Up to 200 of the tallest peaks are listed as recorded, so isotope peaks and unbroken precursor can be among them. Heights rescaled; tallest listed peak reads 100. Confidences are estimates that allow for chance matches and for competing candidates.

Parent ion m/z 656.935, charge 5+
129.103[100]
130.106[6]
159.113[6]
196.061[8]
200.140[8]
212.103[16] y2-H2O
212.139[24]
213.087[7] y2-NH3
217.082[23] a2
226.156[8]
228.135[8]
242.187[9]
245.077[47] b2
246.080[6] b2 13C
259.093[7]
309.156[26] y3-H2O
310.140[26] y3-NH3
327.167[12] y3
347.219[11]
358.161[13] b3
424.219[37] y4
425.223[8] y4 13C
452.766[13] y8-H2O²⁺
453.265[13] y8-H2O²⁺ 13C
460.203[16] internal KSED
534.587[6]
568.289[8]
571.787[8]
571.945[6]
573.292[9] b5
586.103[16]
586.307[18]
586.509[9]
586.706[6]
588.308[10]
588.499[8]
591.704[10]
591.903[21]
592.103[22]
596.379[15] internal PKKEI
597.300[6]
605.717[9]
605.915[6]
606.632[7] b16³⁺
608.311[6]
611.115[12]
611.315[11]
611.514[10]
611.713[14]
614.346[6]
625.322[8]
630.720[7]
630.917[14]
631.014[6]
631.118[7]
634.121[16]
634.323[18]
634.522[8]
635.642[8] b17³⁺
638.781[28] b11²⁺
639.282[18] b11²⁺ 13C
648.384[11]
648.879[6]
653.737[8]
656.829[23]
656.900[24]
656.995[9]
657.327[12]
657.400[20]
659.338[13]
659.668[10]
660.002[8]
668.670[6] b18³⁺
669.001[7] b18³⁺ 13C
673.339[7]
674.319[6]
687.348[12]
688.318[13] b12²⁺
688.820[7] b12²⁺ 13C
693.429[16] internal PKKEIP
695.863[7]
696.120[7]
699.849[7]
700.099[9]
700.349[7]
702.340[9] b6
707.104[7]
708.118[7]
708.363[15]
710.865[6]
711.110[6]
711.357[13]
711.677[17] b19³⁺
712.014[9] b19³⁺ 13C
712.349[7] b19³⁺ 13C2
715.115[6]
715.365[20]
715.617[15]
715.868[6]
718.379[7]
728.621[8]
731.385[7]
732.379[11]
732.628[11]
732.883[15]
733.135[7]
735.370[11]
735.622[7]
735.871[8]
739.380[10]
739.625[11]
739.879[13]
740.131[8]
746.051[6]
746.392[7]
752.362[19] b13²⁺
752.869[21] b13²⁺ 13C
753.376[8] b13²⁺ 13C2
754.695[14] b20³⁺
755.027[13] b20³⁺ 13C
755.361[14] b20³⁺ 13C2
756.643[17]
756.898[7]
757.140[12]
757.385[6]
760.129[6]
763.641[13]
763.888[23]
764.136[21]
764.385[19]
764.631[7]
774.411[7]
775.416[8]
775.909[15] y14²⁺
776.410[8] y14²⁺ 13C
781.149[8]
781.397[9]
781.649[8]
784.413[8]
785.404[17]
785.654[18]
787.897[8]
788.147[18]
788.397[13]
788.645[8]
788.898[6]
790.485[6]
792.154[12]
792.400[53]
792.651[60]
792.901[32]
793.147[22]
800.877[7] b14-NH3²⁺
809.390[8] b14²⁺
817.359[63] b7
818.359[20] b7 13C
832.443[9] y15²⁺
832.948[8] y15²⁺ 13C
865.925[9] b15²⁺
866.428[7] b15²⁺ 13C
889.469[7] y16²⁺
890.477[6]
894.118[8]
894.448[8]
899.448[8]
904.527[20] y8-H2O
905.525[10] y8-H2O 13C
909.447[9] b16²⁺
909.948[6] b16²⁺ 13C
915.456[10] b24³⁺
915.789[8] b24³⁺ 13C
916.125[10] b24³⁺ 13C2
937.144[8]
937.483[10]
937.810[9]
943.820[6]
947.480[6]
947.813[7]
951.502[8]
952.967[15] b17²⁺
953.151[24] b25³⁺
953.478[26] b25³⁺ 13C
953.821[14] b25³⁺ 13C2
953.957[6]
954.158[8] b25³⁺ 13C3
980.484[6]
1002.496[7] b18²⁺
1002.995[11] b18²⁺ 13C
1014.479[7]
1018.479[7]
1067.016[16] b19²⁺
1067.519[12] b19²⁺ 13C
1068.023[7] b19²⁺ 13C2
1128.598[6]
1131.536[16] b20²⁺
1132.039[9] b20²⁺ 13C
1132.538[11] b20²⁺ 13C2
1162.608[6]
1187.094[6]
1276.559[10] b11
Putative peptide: DEIKSEDTKDDVKNLSSVEEPKKEIPPNP, near certain, 99%
Mods: none; Molecular formula: C140H230N36O54; Calculated mass: 3279.6358 Da; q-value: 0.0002; Neutral mass: 3279.639 Da

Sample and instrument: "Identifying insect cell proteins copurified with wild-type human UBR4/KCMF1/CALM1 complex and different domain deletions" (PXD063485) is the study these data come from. Sample source (organism): Trichoplusia ni. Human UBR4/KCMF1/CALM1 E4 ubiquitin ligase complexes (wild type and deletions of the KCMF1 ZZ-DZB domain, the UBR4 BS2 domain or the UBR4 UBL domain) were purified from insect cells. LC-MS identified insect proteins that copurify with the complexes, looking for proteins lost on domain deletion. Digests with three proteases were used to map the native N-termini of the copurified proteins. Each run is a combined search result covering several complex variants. Recorded for this sample: strain: High Five cells; material: purified recombinant human UBR4/KCMF1/CALM1 complex with copurified insect proteins; extract: HisTrap affinity and size-exclusion purification. enzyme=Asp-N. MS/MS on Orbitrap Exploris 480, fragmentation by HCD.